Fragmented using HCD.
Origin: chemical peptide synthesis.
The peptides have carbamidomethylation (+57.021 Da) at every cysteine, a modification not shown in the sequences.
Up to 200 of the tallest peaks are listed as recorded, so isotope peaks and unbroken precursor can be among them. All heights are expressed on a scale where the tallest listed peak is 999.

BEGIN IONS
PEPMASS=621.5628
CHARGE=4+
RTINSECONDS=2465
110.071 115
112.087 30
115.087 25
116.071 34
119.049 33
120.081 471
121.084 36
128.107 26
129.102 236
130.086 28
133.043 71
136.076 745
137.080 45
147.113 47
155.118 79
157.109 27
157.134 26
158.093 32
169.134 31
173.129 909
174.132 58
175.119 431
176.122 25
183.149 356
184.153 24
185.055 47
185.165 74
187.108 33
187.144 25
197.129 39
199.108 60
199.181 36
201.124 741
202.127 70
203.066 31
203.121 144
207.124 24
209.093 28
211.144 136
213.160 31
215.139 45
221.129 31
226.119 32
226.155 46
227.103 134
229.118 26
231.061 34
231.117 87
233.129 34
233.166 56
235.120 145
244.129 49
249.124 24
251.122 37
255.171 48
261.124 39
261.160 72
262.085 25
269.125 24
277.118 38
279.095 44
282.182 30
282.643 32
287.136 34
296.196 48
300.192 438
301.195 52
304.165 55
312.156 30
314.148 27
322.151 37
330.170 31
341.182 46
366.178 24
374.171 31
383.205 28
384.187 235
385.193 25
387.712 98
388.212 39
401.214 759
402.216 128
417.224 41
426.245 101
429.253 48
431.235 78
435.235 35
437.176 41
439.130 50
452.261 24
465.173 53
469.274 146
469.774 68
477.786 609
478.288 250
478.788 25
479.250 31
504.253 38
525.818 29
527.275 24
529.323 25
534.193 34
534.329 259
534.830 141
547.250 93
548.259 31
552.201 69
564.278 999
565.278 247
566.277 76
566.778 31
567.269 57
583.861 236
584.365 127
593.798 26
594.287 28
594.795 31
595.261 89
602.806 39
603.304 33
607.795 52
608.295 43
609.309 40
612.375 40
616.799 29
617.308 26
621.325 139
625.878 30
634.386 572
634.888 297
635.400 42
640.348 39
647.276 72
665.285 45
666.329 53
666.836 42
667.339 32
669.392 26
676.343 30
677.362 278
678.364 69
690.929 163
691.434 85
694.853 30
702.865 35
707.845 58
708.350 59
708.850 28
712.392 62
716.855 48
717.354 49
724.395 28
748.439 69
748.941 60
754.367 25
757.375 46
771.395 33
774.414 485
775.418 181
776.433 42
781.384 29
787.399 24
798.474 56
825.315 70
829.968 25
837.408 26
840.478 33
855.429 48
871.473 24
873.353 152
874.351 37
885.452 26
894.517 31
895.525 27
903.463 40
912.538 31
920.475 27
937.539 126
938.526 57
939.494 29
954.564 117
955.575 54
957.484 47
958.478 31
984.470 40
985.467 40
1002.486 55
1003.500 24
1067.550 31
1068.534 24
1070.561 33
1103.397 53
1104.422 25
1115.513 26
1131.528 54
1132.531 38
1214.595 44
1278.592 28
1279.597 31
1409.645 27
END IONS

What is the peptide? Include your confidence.
1. DDPHSLCYDITVIPKFRPGPR - 90%

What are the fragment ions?
136.076 Y immonium | 477.786 y8^2+ | 634.386 y11^2+ | 120.081 F immonium | 175.119 y1 | 634.888 y11^2+ M+1 | 534.329 y9^2+ | 478.288 y8^2+ M+1 | 583.861 y10^2+ | 690.929 y12^2+ | 469.274 y8-17^2+ | 534.830 y9^2+ M+1 | 584.365 y10^2+ M+1 | 937.539 y8-17 | 954.564 y8 | 110.071 H immonium | 426.245 y4 | 595.261 int(PHSLC) | 691.434 y12^2+ M+1 | 647.276 b6-18 | 133.043 C(cam) immonium | 825.315 b7 | 748.439 y13^2+ | 552.201 b5 | 469.774 y8-17^2+ M+1 | 712.392 y6-17 | 748.941 y13^2+ M+1 | 955.575 y8 M+1 | 465.173 b4 | 1103.397 b9 | 439.130 int(CYD) | 429.253 y7^2+ | 665.285 b6 | 137.080 Y immonium M+1 | 437.176 a4 | 322.151 int(PHS) | 121.084 F immonium M+1 | 435.235 int(PHSL) | 534.193 b5-18 | 231.061 b2 | 840.478 y7-17 | 158.093 y1-17 | 203.066 a2 | 625.878 y11-17^2+ | 112.087 R-17 immonium | 525.818 y9-17^2+ | 157.109 y1-18 | 617.308 prec-17^4+ | 829.968 y14^2+ | 529.323 int(PKFR) | 176.122 y1 M+1 | 478.788 y8^2+ M+2